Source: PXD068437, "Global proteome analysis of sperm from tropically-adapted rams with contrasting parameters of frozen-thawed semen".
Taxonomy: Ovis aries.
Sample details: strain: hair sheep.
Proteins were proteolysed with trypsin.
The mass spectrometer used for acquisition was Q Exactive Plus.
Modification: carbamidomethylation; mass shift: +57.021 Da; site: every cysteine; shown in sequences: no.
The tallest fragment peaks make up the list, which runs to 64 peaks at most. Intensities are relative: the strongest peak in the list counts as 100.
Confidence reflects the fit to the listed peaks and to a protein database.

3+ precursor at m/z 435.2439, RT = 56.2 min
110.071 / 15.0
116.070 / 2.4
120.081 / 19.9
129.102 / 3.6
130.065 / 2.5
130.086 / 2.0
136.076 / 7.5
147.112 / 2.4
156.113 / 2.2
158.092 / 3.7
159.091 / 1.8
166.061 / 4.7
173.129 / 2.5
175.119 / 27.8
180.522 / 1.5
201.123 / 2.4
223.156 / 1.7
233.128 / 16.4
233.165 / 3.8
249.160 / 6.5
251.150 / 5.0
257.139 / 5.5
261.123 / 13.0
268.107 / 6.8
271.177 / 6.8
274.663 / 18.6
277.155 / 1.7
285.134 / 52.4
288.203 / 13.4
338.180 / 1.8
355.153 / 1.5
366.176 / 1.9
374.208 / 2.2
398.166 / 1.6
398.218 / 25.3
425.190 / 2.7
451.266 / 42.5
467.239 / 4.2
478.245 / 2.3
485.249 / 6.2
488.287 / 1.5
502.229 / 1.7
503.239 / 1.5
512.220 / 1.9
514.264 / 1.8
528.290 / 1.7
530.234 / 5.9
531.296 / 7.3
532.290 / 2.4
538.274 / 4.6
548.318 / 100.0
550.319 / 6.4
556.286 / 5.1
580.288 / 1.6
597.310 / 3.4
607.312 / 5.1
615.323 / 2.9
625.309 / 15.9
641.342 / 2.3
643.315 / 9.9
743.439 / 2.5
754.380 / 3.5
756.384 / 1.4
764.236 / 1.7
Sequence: FHISASLPYIR
Conf.: near certain
Formula: C62H94N16O15
Monoisotopic mass: 1302.7085 Da
Error: +1.1 ppm
Bond coverage: 9 of 10
Observed mass: 1302.710 Da
Order taken from the database: F1-H2
Assignments: 110.07 = immonium H; 120.08 = immonium F; 136.08 = immonium Y; 158.09 = y1-NH3; 173.13 = IS-CO internal; 175.12 = y1; 201.12 = IS internal; 223.16 = HI-CO internal; 233.13 = PY-CO internal; 249.16 = YI-CO internal; 251.15 = HI internal; 257.14 = a2; 261.12 = PY internal; 271.18 = y2-NH3; 274.66 = y4^2+; 277.16 = YI internal; 285.13 = b2; 288.20 = y2; 338.18 = HIS internal; 374.21 = LPY internal; 398.22 = b3; 451.27 = y3; 467.24 = b4-H2O; 485.25 = b4; 528.29 = a5; 531.30 = y4-NH3; 538.27 = b5-H2O; 548.32 = y4; 556.29 = b5; 615.32 = a6; 625.31 = b6-H2O; 643.32 = b6